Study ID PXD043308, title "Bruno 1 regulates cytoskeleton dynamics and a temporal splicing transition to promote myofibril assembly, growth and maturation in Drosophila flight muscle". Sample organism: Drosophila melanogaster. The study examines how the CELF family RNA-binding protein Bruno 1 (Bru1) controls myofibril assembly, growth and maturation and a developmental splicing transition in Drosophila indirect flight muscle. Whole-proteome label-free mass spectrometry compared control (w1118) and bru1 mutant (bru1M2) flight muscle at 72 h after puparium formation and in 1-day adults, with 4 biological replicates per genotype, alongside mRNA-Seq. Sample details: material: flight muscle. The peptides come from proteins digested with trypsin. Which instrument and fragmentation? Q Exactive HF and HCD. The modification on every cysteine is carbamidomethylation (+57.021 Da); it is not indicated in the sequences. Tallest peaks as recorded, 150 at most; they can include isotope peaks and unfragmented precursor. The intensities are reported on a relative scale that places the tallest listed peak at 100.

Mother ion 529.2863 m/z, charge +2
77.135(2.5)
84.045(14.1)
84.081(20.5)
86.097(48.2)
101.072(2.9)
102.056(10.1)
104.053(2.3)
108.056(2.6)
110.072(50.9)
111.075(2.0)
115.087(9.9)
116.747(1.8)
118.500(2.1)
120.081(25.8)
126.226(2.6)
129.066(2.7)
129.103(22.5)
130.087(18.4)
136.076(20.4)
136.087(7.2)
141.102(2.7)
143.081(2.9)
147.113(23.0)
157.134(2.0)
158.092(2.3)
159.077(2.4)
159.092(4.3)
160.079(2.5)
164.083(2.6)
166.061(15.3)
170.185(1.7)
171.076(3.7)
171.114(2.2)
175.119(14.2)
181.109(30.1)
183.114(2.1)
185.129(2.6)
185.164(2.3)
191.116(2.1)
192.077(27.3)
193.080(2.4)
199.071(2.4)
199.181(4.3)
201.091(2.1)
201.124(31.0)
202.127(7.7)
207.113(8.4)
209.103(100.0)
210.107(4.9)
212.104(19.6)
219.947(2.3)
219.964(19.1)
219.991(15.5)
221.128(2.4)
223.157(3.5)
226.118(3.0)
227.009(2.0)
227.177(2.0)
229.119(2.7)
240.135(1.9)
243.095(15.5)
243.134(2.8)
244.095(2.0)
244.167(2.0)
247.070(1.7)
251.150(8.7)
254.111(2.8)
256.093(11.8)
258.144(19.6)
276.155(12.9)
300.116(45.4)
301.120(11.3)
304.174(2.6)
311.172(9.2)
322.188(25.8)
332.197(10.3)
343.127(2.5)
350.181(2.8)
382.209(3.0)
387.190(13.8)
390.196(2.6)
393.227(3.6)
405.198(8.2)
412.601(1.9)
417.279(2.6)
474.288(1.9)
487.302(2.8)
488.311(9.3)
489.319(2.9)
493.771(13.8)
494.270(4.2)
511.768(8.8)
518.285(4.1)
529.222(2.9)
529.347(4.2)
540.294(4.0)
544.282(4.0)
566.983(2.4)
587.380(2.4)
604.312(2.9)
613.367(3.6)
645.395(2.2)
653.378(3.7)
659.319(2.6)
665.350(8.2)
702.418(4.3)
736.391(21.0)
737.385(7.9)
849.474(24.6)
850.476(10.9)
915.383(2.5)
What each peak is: 147.113 is y(1) +K; 276.155 is y(2) +E; 405.198 is y(3) +E; 518.285 is y(4) +L; 665.350 is y(5) +F; 736.391 is y(6) +A; 849.474 is y(7) +L; 493.771 is y(8) 2+ +H; 209.103 is b(2) +AH; 322.188 is b(3) +L; 393.227 is b(4) +A; 540.294 is b(5) +F; 653.378 is b(6) +L; 129.103 is y(1)-H2O; 130.087 is y(1)-NH3; 258.144 is y(2)-H2O; 387.190 is y(3)-H2O; 304.174 is b(3)-H2O; 181.109 is a(2); 157.134 is int. LA-CO; 185.129 is int. LA; 223.157 is int. HL-CO; 243.134 is int. LE; 251.150 is int. HL; 332.197 is int. LAF; 84.045 is imm. E-H2O; 84.081 is imm. K-NH3; 86.097 is imm. L/I; 102.056 is imm. E; 110.072 is imm. H; 120.081 is imm. F; 111.075 is imm. H M+1; 210.107 is b(2) M+1; 494.270 is y(8) 2+ M+1; 850.476 is y(7) M+1
Hits:
#1 AHLAFLEEK, 99%
Modified residues: none
Formula: C49H76N12O14
Monoisotopic mass: 1056.5604 Da
Matched intensity: 56%
Cleavages seen: 8 of 8
Source protein: RE66761p (Tom70, Q8MT29)
Taxon: Drosophila melanogaster